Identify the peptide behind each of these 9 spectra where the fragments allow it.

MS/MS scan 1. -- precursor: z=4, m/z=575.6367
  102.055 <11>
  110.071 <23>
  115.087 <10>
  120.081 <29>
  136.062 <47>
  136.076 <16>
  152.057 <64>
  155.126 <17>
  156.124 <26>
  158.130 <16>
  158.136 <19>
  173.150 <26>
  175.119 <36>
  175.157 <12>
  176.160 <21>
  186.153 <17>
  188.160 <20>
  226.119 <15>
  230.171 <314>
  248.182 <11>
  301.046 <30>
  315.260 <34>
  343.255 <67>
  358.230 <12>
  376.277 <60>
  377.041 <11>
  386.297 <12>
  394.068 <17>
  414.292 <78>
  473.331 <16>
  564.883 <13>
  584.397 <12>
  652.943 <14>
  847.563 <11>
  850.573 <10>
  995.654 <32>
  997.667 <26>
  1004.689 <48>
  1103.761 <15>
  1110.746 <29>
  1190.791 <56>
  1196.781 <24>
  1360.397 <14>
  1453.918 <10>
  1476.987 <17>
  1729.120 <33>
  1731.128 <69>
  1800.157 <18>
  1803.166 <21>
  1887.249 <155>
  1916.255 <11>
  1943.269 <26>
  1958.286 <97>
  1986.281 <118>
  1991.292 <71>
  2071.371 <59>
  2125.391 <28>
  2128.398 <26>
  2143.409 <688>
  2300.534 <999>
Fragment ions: 376.277 = y_1 | 1004.689 = y_5 | 1103.761 = y_6 | 1190.791 = y_7 | 343.255 = b_1 | 414.292 = b_2 | 1196.781 = b_7 | 1453.918 = b_10 | 315.260 = a_1 | 386.297 = a_2 | 230.171 = intact tag
Candidate: (tmt)-LAPQK(tmt)LSVGTLK(tmt)K(tmt) 90%
Formula: C95[13C]16H195N21[15N]4O25 | Calculated monoisotopic mass: 2298.5174 Da | Protein: Pseudouridylate synthase RPUSD4, mitochondrial (RPUSD4, Q96CM3) | Measured neutral mass: 2298.518 Da | Stretches of unproven order: P3-L6, G9-T10, L11-K12

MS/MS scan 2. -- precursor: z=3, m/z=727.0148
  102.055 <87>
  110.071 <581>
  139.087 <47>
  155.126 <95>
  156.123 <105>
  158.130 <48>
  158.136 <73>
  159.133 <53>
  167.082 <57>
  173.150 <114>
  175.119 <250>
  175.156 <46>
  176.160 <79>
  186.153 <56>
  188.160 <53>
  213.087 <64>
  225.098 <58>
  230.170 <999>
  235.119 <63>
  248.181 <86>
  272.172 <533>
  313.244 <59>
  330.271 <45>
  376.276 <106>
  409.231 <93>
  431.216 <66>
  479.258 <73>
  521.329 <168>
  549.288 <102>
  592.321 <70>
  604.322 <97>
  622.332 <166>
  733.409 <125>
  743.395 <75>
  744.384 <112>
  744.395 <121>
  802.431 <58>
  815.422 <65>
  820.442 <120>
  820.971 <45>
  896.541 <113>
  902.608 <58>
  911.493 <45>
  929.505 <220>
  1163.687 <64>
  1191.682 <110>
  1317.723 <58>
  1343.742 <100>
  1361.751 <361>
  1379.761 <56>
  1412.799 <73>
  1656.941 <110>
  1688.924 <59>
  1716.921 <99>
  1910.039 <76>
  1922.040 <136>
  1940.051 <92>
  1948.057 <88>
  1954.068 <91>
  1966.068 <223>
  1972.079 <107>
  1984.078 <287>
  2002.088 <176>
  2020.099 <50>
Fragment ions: 175.119 = y_1 | 272.172 = y_2 | 902.608 = b_4 | 1191.682 = b_6 | 622.332 = y_6-H3PO4 | 1361.751 = b_8-H3PO4 | 1163.687 = a_6 | 102.055 = Imm-E | 230.170 = intact tag
Candidate: (tmt)-TTIK(tmt)C(cam)ETS(ph)PPSS(ph)PR 65% or (tmt)-TTIK(tmt)C(cam)ET(ph)SPPSS(ph)PR 10% or (tmt)-TTIK(tmt)C(cam)ETS(ph)PPS(ph)SPR 10%
Protein: Liprin-alpha-1 (PPFIA1, Q13136) | Measured neutral mass: 2178.023 Da

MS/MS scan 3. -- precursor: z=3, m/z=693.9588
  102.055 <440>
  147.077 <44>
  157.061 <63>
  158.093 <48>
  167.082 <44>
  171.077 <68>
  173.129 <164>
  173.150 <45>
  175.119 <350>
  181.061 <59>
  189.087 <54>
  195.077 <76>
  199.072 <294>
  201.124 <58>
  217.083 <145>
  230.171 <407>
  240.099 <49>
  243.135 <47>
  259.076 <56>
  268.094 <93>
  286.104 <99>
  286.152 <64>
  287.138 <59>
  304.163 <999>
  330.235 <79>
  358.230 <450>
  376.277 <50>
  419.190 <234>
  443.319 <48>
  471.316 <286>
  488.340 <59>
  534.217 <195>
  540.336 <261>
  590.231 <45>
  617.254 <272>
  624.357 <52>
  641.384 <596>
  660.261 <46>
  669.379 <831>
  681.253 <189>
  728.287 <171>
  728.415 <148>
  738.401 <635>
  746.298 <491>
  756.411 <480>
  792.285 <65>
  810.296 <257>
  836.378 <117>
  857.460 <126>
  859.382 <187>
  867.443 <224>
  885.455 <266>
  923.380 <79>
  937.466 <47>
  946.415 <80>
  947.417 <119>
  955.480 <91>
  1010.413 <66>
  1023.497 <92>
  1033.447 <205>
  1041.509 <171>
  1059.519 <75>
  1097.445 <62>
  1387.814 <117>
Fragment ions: 175.119 = y_1 | 304.163 = y_2 | 419.190 = y_3 | 534.217 = y_4 | 681.253 = y_5 | 810.296 = y_6 | 923.380 = y_7 | 1010.413 = y_8 | 1097.445 = y_9 | 358.230 = b_1 | 471.316 = b_2 | 158.093 = y_1-NH3 | 286.152 = y_2-H2O | 287.138 = y_2-NH3 | 617.254 = y_5-CH4SO | 746.298 = y_6-CH4SO | 792.285 = y_6-H2O | 859.382 = y_7-CH4SO | 946.415 = y_8-CH4SO | 1033.447 = y_9-CH4SO | 540.336 = b_3-H3PO4 | 669.379 = b_4-H3PO4 | 756.411 = b_5-H3PO4 | 836.378 = b_5-H2O | 885.455 = b_6-H3PO4 | 1059.519 = b_8-H3PO4 | 330.235 = a_1 | 443.319 = a_2 | 173.129 = SL-CO internal | 189.087 = ES-CO internal | 199.072 = ES-H2O internal | 201.124 = SL internal | 217.083 = ES internal | 243.135 = LE internal | 102.055 = Imm-E | 230.171 = intact tag
Candidate: (tmt)-QLS(ph)ESESSLEM(ox)DDER 98%
Formula: C76[13C]4H132N20[15N]O39PS | Calculated monoisotopic mass: 2078.8554 Da | Protein: Coiled-coil domain-containing protein 6 (CCDC6, Q16204) | Measured neutral mass: 2078.855 Da | Stretches of unproven order: S3-E6

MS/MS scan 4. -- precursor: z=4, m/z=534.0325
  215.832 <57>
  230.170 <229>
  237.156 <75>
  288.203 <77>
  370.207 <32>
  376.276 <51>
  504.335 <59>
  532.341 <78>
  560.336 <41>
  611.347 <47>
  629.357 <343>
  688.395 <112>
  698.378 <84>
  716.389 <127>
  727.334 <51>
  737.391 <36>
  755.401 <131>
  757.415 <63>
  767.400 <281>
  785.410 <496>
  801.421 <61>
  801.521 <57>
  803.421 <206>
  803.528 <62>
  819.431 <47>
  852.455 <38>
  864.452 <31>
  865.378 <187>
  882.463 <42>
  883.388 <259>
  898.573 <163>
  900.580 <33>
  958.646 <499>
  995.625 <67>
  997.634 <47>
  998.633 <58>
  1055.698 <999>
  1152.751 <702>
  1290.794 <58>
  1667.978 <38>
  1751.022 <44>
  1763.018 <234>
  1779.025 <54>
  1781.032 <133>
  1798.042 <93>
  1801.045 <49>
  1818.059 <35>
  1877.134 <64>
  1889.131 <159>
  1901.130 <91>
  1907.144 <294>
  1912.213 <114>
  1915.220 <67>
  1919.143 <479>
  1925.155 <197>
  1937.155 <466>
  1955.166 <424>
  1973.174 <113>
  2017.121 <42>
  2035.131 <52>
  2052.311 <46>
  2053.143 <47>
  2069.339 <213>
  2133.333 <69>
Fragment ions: 376.276 = y_1 | 504.335 = y_2 | 958.646 = y_4 | 1055.698 = y_5 | 1152.751 = y_6 | 237.156 = b_2 2+ | 560.336 = b_3 | 727.334 = b_4 | 629.357 = b_4-H3PO4 | 716.389 = b_5-H3PO4 | 883.388 = b_6-H3PO4 | 532.341 = a_3 | 230.170 = intact tag
Candidate: (tmt)-SRSS(ph)SS(ph)PPPK(tmt)QK(tmt) 70% or (tmt)-SRSSS(ph)S(ph)PPPK(tmt)QK(tmt) 20%
Protein: Serine/arginine repetitive matrix protein 2 (SRRM2, Q9UQ35) | Measured neutral mass: 2132.101 Da

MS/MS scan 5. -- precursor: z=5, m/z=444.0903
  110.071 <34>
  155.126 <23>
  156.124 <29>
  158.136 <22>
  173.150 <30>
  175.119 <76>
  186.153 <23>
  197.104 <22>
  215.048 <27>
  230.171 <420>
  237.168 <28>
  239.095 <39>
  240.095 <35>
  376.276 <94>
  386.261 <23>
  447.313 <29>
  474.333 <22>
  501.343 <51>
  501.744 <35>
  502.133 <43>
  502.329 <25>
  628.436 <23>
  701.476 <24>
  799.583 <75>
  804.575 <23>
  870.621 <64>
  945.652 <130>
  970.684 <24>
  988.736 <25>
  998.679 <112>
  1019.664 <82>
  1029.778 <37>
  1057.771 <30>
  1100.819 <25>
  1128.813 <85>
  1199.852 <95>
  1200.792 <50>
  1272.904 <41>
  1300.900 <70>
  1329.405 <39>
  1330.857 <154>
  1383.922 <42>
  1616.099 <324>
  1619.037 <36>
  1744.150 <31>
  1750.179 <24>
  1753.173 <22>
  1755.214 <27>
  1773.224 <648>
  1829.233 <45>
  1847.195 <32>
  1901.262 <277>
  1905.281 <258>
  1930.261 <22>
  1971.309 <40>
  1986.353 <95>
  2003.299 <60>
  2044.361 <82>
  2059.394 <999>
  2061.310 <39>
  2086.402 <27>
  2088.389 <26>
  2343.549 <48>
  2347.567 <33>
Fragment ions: 376.276 = y_1 | 447.313 = y_2 | 804.575 = y_3 | 1019.664 = y_5 | 799.583 = b_3 | 870.621 = b_4 | 998.679 = b_5 | 970.684 = a_5 | 230.171 = intact tag
Candidate: (tmt)-VLK(tmt)AQAQSQK(tmt)AK(tmt) 90%
Formula: C88[13C]16H182N22[15N]4O25 | Calculated monoisotopic mass: 2215.4188 Da | Protein: Large ribosomal subunit protein eL34 (RPL34, P49207) | Measured neutral mass: 2215.415 Da | Stretches of unproven order: V1-K3, A6-Q7, S8-Q9

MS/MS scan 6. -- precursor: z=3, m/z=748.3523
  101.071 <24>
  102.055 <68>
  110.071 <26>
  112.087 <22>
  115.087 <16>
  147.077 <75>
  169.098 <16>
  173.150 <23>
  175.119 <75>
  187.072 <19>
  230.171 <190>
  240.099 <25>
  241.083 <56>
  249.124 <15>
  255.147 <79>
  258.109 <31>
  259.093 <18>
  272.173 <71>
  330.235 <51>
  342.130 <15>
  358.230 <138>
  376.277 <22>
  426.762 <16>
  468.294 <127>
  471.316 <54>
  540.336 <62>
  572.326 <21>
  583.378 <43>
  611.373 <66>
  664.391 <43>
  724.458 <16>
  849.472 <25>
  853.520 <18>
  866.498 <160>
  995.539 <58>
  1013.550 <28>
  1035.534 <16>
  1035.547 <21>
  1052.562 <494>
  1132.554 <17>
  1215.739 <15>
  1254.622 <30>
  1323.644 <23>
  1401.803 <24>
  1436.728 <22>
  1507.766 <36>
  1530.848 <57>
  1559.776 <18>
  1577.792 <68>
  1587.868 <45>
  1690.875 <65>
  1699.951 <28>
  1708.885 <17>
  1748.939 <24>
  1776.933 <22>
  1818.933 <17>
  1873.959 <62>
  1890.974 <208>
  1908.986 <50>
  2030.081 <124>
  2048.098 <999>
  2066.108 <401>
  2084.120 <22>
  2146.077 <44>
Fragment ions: 175.119 = y_1 | 272.173 = y_2 | 468.294 = y_4 | 866.498 = y_8 | 995.539 = y_9 | 1052.562 = y_10 | 1254.622 = y_12 | 358.230 = b_1 | 471.316 = b_2 | 255.147 = y_2-NH3 | 664.391 = y_6-NH3 | 849.472 = y_8-NH3 | 1035.534 = y_10-NH3 | 1323.644 = y_13-H3PO4 | 1436.728 = y_14-H3PO4 | 1507.766 = y_15-H3PO4 | 540.336 = b_3-H3PO4 | 611.373 = b_4-H3PO4 | 724.458 = b_5-H3PO4 | 330.235 = a_1 | 101.071 = Imm-Q | 102.055 = Imm-E | 112.087 = Imm-R-NH3 | 230.171 = intact tag
Candidate: (tmt)-QLS(ph)ALS(ph)SDGEGQGRPVPR 90% or (tmt)-QLS(ph)ALSS(ph)DGEGQGRPVPR 5%
Formula: C84[13C]4H150N27[15N]O36P2 | Calculated monoisotopic mass: 2242.0347 Da | Protein: ATP-binding cassette sub-family C member 3 (ABCC3, O15438) | Measured neutral mass: 2242.035 Da | Stretches of unproven order: S3-S6, S7-D8, G11-R14, P15-V16

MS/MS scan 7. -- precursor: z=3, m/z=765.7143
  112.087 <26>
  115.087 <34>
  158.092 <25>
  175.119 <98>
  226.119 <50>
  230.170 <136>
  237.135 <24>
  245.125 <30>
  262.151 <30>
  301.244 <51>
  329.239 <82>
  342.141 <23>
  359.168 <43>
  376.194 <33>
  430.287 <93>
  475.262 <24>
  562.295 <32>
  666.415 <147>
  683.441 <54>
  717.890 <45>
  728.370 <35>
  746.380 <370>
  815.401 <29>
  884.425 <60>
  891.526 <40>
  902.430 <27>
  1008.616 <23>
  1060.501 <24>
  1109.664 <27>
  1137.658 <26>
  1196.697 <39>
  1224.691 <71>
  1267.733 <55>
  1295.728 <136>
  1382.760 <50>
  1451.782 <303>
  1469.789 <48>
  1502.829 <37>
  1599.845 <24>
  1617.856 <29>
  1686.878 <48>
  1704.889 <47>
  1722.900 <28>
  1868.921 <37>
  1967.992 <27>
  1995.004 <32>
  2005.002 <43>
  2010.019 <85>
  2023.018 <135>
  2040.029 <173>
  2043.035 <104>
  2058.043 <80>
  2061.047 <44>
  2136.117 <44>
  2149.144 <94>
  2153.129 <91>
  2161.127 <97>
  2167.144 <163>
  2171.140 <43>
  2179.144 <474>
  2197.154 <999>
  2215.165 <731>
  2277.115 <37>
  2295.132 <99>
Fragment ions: 175.119 = y_1 | 262.151 = y_2 | 376.194 = y_3 | 475.262 = y_4 | 562.295 = y_5 | 746.380 = y_7 | 329.239 = b_1 | 430.287 = b_2 | 683.441 = b_4 | 1137.658 = b_8 | 1224.691 = b_9 | 1295.728 = b_10 | 1382.760 = b_11 | 158.092 = y_1-NH3 | 245.125 = y_2-NH3 | 359.168 = y_3-NH3 | 728.370 = y_7-H2O | 815.401 = y_8-H3PO4 | 902.430 = y_9-H3PO4 | 1060.501 = y_11-H3PO4 | 1868.921 = y_18-H3PO4 | 666.415 = b_4-NH3 | 891.526 = b_6-NH3 | 1451.782 = b_12-H3PO4 | 1722.900 = b_15-H3PO4 | 301.244 = a_1 | 1109.664 = a_8 | 1196.697 = a_9 | 1267.733 = a_10 | 2295.132 = parent | 112.087 = Imm-R-NH3 | 230.170 = intact tag
Candidate: (tmt)-VTPRPQQTSASS(ph)PSSVNSR 98%
Formula: C88[13C]4H157N29[15N]O36P | Calculated monoisotopic mass: 2294.1219 Da | Protein: Microtubule-associated tumor suppressor 1 (MTUS1, Q9ULD2) | Measured neutral mass: 2294.121 Da | Stretches of unproven order: P3-R4, P5-T8, P13-S14

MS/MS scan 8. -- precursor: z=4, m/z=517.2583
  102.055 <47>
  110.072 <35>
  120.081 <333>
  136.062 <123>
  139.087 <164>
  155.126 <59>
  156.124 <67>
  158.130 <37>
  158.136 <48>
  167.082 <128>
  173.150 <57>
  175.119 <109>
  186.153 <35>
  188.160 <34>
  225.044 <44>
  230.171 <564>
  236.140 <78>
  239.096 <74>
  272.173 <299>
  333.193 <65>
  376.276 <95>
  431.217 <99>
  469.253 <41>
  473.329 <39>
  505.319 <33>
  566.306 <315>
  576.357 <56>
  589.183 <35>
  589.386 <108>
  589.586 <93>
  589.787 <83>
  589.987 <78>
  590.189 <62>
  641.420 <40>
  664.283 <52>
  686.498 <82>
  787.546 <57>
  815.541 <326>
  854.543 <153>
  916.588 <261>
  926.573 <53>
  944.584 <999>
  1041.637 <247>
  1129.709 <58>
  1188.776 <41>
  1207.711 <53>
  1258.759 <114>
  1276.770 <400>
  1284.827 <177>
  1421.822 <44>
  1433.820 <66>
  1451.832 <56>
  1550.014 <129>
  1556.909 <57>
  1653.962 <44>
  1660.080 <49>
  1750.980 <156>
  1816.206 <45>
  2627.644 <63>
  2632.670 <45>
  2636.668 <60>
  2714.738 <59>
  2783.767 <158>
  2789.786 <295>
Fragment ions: 175.119 = y_1 | 272.173 = y_2 | 664.283 = y_5 | 686.498 = b_2 | 815.541 = b_3 | 944.584 = b_4 | 1041.637 = b_5 | 469.253 = y_4-H3PO4 | 566.306 = y_5-H3PO4 | 926.573 = b_4-H2O | 1207.711 = b_7-H3PO4 | 787.546 = a_3 | 916.588 = a_4 | 102.055 = Imm-E | 230.171 = intact tag
Candidate: (tmt)-VK(tmt)EEPPS(ph)PPQS(ph)PR 99%
Formula: C79[13C]8H144N20[15N]2O31P2 | Calculated monoisotopic mass: 2065.0052 Da | Protein: Heat shock factor protein 1 (HSF1, Q00613) | Measured neutral mass: 2065.004 Da | Stretches of unproven order: V1-K2, P6-P8, P9-S11

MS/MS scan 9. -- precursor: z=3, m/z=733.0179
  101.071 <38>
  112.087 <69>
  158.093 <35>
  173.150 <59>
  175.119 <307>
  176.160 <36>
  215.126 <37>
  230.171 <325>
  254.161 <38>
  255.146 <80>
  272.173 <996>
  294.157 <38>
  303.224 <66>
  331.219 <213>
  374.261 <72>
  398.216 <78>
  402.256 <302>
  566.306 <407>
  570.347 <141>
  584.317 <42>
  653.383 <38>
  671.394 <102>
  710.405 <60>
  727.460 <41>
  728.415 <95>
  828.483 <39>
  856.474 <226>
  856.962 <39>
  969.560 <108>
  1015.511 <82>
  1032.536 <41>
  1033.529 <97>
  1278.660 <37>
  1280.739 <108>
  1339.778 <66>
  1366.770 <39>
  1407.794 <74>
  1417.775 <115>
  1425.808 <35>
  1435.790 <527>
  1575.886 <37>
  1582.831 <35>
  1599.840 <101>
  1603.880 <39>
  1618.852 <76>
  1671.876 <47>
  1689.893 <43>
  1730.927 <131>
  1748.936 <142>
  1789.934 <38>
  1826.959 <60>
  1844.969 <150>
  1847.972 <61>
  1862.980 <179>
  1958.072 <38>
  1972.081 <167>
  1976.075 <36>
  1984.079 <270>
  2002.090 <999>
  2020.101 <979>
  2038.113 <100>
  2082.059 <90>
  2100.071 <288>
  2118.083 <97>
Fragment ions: 175.119 = y_1 | 272.173 = y_2 | 331.219 = b_1 | 402.256 = b_2 | 570.347 = b_4 | 671.394 = b_5 | 728.415 = b_6 | 856.474 = b_7 | 969.560 = b_8 | 1366.770 = b_12 | 158.093 = y_1-NH3 | 254.161 = y_2-H2O | 255.146 = y_2-NH3 | 398.216 = y_4-H3PO4 | 566.306 = y_6-H3PO4 | 653.383 = b_5-H2O | 710.405 = b_6-H2O | 1435.790 = b_13-H3PO4 | 1603.880 = b_15-H3PO4 | 303.224 = a_1 | 374.261 = a_2 | 828.483 = a_7 | 101.071 = Imm-Q | 112.087 = Imm-R-NH3 | 230.171 = intact tag
Candidate: (tmt)-TAPATGQLPGRSS(ph)PAGS(ph)PR 95%
Formula: C83[13C]4H148N27[15N]O34P2 | Calculated monoisotopic mass: 2196.0293 Da | Protein: Serine/threonine-protein kinase PAK 6 (PAK6, Q9NQU5) | Measured neutral mass: 2196.032 Da | Stretches of unproven order: P3-A4, P9-S12, S13-S17

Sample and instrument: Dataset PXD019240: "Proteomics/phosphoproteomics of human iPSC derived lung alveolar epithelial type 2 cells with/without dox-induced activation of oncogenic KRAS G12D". Biological source: Homo sapiens. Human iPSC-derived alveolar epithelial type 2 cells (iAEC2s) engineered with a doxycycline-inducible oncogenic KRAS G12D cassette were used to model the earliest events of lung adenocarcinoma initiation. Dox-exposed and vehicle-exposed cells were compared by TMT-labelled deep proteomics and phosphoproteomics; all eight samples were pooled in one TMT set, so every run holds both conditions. The peptides result from digestion with trypsin. Mass spectrometer: Q Exactive HF-X. Fragment peaks have been charge-reduced to 1+ wherever their charge could be determined.